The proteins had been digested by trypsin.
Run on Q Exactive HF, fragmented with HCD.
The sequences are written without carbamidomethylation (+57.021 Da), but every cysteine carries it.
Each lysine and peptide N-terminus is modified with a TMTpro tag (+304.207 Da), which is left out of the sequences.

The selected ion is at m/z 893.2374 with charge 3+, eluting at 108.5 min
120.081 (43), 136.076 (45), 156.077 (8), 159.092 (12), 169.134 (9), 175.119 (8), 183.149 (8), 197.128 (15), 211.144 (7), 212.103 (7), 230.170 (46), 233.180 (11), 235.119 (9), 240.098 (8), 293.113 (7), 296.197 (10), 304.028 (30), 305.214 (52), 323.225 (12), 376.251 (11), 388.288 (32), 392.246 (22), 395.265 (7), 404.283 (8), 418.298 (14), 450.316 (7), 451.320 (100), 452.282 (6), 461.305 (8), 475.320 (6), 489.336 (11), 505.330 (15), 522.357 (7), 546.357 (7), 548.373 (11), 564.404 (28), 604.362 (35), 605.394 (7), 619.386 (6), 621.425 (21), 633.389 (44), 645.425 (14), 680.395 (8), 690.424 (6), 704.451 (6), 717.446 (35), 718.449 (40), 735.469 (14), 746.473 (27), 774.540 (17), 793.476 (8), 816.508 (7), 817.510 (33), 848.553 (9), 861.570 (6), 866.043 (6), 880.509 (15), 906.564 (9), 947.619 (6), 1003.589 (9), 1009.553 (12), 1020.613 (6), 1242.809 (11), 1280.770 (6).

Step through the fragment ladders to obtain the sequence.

In neutral form, the 3+ precursor at m/z 893.2374 has a mass of 2676.690 Da.

y series, reading in from the C-terminus, initial value water plus a proton (19.018):
y1 451.320: +432.302 = K(+304.21)
y2 564.404: +113.084 = L/I
y3 621.425: +57.021 = G
y4 735.469: +114.044 = N
y5 848.553: +113.084 = L/I
y6 947.619: +99.066 = V
y ion 1242.809: +295.190 = a gap, not read here
Mass difference, last y ion to MH+: 1434.89 = a gap, not read here

b series read N-terminus first; origin at a proton (1.007):
b1 392.246: +391.239 = S with the terminal +304.21
b2 505.330: +113.084 = L/I
b3 633.389: +128.059 = Q
b4 746.473: +113.084 = L/I
b5 817.510: +71.037 = A
b6 1003.589: +186.079 = W

b 1003.589 plus y 1242.809 differs from the neutral mass plus two protons by 432.31 = K(+304.21)

Together the steps give SLQLAWK<295.190>VLNGLK, with each open stretch written as its mass. L = Leu or Ile.

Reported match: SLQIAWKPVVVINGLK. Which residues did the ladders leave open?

PVV accounts for the 295.190 gap (calc. 295.190).
Calculated mass 2676.688 Da; observed 2676.690 Da.

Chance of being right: 0.99
Ion assignments:
- 159.092: W immonium
- 296.197: internal-PVV
- 305.214: whole tag
- 392.246: b1
- 395.265: internal-PVVV
- 451.320: y1
- 505.330: b2
- 564.404: y2
- 605.394: a3
- 621.425: y3
- 633.389: b3
- 690.424: internal-AWK
- 718.449: b7++
- 735.469: y4
- 746.473: b4
- 816.508: b9++
- 817.510: b5
- 848.553: y5
- 866.043: b10++
- 906.564: b11-H2O++
- 947.619: y6
- 1003.589: b6
- 1242.809: y9